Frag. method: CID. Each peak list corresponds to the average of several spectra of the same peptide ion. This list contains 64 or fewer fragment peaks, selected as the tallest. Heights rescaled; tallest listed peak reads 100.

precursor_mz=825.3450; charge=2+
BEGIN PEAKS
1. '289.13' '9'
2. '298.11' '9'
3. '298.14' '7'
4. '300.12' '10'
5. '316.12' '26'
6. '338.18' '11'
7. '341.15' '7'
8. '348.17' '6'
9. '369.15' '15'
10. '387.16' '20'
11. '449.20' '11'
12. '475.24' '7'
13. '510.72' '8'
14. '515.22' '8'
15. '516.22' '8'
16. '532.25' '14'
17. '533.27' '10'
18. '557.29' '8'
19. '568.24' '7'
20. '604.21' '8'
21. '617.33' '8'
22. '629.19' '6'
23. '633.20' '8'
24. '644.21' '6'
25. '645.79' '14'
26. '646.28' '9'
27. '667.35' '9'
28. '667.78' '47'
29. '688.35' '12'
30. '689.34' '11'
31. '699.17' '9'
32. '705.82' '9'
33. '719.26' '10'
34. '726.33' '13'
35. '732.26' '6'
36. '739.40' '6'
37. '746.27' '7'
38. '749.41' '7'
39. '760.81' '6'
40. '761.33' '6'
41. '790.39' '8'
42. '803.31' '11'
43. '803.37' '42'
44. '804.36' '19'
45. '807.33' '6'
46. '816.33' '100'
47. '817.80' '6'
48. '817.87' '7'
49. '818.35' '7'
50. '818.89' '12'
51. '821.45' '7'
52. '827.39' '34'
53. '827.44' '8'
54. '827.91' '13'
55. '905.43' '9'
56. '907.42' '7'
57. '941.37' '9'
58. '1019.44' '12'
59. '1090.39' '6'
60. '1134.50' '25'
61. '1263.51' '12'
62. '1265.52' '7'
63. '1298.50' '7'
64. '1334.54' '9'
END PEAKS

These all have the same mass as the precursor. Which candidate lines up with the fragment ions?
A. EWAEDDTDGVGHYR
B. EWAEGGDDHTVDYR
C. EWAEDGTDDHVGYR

Choice A (EWAEDDTDGVGHYR). The matched b and y ions number 15 for A, 12 for B and 10 for C.

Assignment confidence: confident, 99%
Assignments: b2-H2O 298.11, b2 316.12, y2 338.18, b3-H2O 369.15, b3 387.16, y3 475.24, y4-NH3 515.22, b4 516.22, y4 532.25, y12++ 667.78, y6 688.35, b6 746.27, y13++ 760.81, y13++ M+1 761.33, y7 803.37, y7 M+1 804.36, p-H2O++ 816.33, y9 1019.44, y10 1134.50, y11 1263.51, y12 1334.54